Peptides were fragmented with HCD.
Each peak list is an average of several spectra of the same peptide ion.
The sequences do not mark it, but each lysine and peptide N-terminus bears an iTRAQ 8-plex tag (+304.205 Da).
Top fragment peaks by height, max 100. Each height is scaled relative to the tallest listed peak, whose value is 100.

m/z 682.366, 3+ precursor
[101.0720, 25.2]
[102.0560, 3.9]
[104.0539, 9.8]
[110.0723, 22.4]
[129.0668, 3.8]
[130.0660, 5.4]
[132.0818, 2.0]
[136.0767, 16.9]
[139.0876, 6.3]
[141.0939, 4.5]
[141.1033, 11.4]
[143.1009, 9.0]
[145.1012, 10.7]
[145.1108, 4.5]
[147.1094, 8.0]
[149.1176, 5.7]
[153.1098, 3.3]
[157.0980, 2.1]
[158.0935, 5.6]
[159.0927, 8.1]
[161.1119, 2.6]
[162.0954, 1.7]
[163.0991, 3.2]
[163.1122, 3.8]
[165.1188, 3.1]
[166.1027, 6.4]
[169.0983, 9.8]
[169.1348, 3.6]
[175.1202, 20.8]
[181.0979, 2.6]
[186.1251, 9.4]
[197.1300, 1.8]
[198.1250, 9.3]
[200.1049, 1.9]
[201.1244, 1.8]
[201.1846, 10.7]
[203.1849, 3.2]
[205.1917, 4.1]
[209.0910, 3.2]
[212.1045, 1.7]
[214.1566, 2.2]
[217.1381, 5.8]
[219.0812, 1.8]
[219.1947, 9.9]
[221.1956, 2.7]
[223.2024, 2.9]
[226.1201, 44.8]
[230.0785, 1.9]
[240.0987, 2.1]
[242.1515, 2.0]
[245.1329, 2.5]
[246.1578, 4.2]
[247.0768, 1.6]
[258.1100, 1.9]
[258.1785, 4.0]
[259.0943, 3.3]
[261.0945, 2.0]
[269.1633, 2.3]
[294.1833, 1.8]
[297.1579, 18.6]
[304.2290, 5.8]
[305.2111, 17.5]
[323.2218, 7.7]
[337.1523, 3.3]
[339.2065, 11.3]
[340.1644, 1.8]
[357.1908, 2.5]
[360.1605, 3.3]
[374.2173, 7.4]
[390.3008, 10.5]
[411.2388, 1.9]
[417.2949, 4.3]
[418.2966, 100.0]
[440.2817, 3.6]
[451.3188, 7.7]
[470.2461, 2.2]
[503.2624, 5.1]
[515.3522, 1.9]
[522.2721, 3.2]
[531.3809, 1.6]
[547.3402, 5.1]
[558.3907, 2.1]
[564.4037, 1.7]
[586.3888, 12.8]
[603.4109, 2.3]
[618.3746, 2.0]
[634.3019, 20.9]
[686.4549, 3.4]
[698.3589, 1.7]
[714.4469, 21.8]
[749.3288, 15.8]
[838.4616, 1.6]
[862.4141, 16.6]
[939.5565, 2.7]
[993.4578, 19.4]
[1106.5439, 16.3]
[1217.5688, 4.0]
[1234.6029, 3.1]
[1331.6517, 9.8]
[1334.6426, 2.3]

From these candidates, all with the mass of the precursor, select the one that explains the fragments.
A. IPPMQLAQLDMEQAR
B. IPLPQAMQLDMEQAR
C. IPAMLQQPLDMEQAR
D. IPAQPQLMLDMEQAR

Answer: D

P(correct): 99%
Explained peaks: [(418.2966, "b1"), (226.1201, "int(QP)"), (101.0720, "immonium Q"), (714.4469, "b4"), (634.3019, "y5"), (175.1202, "y1"), (993.4578, "y8"), (297.1579, "int(PAQ)"), (305.2111, "intact tag"), (862.4141, "y7"), (1106.5439, "y9"), (749.3288, "y6"), (586.3888, "b3"), (141.1033, "int(PA-CO)"), (339.2065, "int(PQL)"), (390.3008, "a1"), (1331.6517, "y11"), (104.0539, "immonium M"), (169.0983, "int(PA)"), (198.1250, "int(QP-CO)"), (374.2173, "y3"), (217.1381, "int(LM-CO)"), (158.0935, "y1-NH3"), (503.2624, "y4"), (246.1578, "y2"), (1217.5688, "y10-NH3"), (102.0560, "immonium E"), (686.4549, "a4"), (360.1605, "int(MLD)"), (522.2721, "int(PAQPQ)"), (1234.6029, "y10"), (939.5565, "b6"), (245.1329, "int(LM)"), (357.1908, "y3-NH3"), (214.1566, "int(QL-CO)"), (470.2461, "int(PQLM)"), (240.0987, "int(EQ-H2O)"), (558.3907, "a3"), (242.1515, "int(QL)"), (261.0945, "int(ME)"), (515.3522, "b2"), (258.1100, "int(EQ)"), (200.1049, "int(AQ)"), (219.0812, "int(DM-CO)"), (698.3589, "int(PQLMLD)"), (247.0768, "int(DM)")]